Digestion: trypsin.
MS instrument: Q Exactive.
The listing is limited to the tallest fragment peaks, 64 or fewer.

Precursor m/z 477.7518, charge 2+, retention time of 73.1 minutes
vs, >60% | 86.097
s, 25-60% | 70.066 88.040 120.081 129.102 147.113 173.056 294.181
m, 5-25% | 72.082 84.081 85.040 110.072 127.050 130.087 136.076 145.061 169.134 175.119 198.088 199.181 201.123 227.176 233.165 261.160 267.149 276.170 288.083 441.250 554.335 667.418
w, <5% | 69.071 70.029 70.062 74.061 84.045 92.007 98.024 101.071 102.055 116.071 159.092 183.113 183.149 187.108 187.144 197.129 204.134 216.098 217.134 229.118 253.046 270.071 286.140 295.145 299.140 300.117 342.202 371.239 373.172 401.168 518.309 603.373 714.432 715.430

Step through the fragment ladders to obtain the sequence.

The precursor appears at m/z 477.7518 with charge 2+; its neutral mass is 953.489 Da.

y ladder, read from the C-terminal end, beginning with water plus a proton (19.018):
y1 147.113: +128.095 = K
y2 294.181: +147.068 = F
y3 441.250: +147.069 = F
y4 554.335: +113.085 = L/I
y5 667.418: +113.083 = L/I
The last y ion falls 287.08 short of MH+, which corresponds to residues not identified by this step

b series, N-terminal residue first, counted from a proton (1.007):
b2 173.056: +172.049 = a gap that could be D + G
b3 288.083: +115.027 = D
b4 401.168: +113.085 = L/I

Combined: (172.049 Da)DLLFFK. These steps give only the mass of each gap. Each L may be isoleucine.

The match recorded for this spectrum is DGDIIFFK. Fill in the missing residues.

DG accounts for the 172.049 gap (calc. 172.048).
Its calculated mass is 953.486 Da, and the precursor gives 953.489.

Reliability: 99%
Marked peaks:
84.081: imm. K-NH3
86.097: imm. L/I
88.040: a1
120.081: imm. F
129.102: y1-H2O
130.087: y1-NH3
145.061: a2
147.113: y1
173.056: b2
199.181: int. II-CO
201.123: int. DI-CO
227.176: int. II
229.118: int. DI
233.165: int. IF-CO
261.160: int. IF
267.149: int. FF-CO
270.071: b3-H2O
276.170: y2-H2O
286.140: int. GDI
288.083: b3
294.181: y2
295.145: int. FF
342.202: int. DII
373.172: a4
401.168: b4
441.250: y3
554.335: y4
667.418: y5